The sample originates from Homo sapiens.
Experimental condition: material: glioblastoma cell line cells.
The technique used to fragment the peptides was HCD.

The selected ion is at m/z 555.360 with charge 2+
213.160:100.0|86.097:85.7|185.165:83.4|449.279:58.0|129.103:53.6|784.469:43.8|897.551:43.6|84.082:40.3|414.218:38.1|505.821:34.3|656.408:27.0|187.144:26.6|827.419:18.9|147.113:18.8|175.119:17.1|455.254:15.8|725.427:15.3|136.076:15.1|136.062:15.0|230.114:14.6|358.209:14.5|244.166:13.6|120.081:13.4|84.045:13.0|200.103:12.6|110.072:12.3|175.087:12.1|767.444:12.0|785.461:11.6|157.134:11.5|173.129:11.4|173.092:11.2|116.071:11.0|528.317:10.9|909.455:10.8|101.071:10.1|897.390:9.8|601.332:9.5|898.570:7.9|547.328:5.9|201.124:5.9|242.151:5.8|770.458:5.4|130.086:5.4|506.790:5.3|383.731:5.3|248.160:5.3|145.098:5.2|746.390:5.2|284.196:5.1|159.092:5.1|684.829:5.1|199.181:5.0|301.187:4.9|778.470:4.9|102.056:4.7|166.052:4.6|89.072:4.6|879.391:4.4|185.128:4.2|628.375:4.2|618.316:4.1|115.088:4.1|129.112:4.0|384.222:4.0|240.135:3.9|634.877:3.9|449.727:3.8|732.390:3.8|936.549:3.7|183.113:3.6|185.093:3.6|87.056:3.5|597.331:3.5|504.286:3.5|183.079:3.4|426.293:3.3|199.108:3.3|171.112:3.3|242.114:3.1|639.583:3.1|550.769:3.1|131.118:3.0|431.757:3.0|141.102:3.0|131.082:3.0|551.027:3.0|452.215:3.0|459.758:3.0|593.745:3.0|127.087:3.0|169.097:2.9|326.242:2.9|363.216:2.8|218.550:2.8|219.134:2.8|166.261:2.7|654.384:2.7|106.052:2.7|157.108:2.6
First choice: VLIQKNLGPK [99%]
Chemical formula: C51H92N14O13
Monoisotopic mass: 1108.6968 Da
Protein: Alpha-adducin (ADD1, P35611)
Protein positions: 284-293
Species: Homo sapiens
Order taken from the database: N6-L7
Peak labels: 147.11 -> y1 | 244.17 -> y2 | 301.19 -> y3 | 528.32 -> y5 | 656.41 -> y6 | 784.47 -> y7 | 897.55 -> y8 | 449.28 -> y8^2+ | 505.82 -> y9^2+ | 213.16 -> b2 | 326.24 -> b3 | 129.10 -> y1-H2O | 130.09 -> y1-NH3 | 767.44 -> y7-NH3 | 384.22 -> y7-NH3^2+ | 185.17 -> a2 | 171.11 -> LG internal | 242.15 -> IQ internal | 84.05 -> imm Q-NH3 | 84.08 -> imm K-NH3 | 86.10 -> imm L/I | 87.06 -> imm N | 101.07 -> imm Q